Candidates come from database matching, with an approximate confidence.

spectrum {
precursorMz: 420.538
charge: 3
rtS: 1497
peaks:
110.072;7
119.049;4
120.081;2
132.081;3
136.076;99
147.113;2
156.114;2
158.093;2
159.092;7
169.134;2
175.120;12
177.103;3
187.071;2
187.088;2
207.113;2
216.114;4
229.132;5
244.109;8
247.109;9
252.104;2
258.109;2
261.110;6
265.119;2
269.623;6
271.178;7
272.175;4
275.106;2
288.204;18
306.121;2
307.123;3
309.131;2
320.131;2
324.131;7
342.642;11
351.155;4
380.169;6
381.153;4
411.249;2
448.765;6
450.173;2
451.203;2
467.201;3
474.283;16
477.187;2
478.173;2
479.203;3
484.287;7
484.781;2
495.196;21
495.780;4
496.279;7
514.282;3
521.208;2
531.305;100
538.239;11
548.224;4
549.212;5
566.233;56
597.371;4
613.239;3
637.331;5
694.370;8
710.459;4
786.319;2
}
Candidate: DAHGNAYGWLR
Est. probability: 99%
Formula: C56H78N18O16 | Monoisotopic mass: 1258.5843 Da | Bond coverage: 9 of 10 | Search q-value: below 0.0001 | Observed mass: 1258.592 Da | Order not shown by the fragments: D1-A2
Fragment ions: 175.120 y1; 288.204 y2; 474.283 y3; 531.305 y4; 694.370 y5; 187.071 b2; 324.131 b3; 381.153 b4; 495.196 b5; 566.233 b6; 786.319 b8; 158.093 y1-NH3; 271.178 y2-NH3; 229.132 y3-NH3 2+; 514.282 y4-NH3; 306.121 b3-H2O; 477.187 b5-H2O; 478.173 b5-NH3; 548.224 b6-H2O; 549.212 b6-NH3; 275.106 b6-NH3 2+; 467.201 a5; 538.239 a6; 216.114 internal GW-CO; 244.109 internal GW; 309.131 internal HGN; 380.169 internal AHGN; 110.072 immonium H; 136.076 immonium Y; 159.092 immonium W

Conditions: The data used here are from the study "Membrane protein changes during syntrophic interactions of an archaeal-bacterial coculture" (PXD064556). The study's record names Nitratidesulfovibrio vulgaris str. Hildenborough and Methanococcus maripaludis S2. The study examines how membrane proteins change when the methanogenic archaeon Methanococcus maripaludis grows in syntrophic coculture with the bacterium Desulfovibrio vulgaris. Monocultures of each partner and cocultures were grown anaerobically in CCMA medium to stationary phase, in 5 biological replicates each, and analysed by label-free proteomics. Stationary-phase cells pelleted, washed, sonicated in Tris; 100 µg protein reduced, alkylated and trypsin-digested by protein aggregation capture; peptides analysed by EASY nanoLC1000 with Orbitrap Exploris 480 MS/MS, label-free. Conditions of this sample: material: whole cells; medium: CCMA medium, anaerobic, 37 °C; time: stationary phase. The peptides come from proteins digested with trypsin. Mass spectrometer Orbitrap Exploris 480, fragmentation HCD.